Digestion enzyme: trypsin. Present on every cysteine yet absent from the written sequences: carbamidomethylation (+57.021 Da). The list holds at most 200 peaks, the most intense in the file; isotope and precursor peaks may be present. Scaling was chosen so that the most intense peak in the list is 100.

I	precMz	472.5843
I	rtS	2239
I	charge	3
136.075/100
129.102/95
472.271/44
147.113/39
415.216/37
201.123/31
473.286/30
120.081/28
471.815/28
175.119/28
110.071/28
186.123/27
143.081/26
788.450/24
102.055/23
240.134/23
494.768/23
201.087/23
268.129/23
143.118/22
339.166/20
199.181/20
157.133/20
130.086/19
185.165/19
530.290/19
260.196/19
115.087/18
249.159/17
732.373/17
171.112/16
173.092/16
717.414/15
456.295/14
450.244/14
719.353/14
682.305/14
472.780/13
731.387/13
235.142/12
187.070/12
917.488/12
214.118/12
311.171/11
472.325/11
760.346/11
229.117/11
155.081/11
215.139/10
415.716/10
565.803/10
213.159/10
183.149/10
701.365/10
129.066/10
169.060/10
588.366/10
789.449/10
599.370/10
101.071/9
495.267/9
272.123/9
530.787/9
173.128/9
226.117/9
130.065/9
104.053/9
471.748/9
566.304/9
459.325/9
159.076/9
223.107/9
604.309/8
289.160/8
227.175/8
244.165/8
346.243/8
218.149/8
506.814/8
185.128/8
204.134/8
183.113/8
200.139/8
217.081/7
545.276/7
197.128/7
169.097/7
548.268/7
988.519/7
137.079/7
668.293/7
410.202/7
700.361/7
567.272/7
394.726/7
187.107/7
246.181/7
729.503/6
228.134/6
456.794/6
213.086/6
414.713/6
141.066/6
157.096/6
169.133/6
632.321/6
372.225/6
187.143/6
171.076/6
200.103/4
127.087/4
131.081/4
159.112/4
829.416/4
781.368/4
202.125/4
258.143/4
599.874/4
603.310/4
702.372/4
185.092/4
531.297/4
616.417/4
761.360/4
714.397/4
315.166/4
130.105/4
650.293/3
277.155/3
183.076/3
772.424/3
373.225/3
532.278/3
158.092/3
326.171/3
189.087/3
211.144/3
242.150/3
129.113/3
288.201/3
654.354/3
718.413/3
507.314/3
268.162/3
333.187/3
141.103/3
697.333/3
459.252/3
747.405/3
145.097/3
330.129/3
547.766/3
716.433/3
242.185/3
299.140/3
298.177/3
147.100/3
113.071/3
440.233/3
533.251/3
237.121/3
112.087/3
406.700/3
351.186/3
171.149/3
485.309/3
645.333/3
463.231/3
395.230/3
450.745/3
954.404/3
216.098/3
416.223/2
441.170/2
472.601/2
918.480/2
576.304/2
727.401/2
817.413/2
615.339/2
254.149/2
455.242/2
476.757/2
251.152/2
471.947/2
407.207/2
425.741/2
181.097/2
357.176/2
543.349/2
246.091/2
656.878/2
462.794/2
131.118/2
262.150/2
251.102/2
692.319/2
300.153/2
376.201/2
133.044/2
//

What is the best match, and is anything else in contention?
EGVAAAEAEEIKAK
Confidence in the match: 0.99

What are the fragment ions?
147.113 = y1 | 218.149 = y2 | 346.243 = y3 | 459.325 = y4 | 588.366 = y5 | 717.414 = y6 | 788.450 = y7 | 394.726 = y7++ | 917.488 = y8 | 459.252 = y8++ | 988.519 = y9 | 494.768 = y9++ | 530.290 = y10++ | 565.803 = y11++ | 615.339 = y12++ | 187.070 = b2 | 357.176 = b4 | 129.102 = y1-H2O | 130.086 = y1-NH3 | 200.139 = y2-H2O | 201.123 = y2-NH3 | 450.244 = y8-H2O++ | 169.060 = b2-H2O | 268.129 = b3-H2O | 339.166 = b4-H2O | 410.202 = b5-H2O | 102.055 = a1 | 159.076 = a2 | 258.143 = a3 | 214.118 = int. AAA | 228.134 = int. GVA | 242.150 = int. VAA | 272.123 = int. AAE | 330.129 = int. EAE | 202.125 = y2-NH3 M+1 | 395.230 = y7++ M+1 | 450.745 = y8-H2O++ M+1 | 495.267 = y9++ M+1 | 566.304 = y11++ M+1 | 718.413 = y6 M+1 | 789.449 = y7 M+1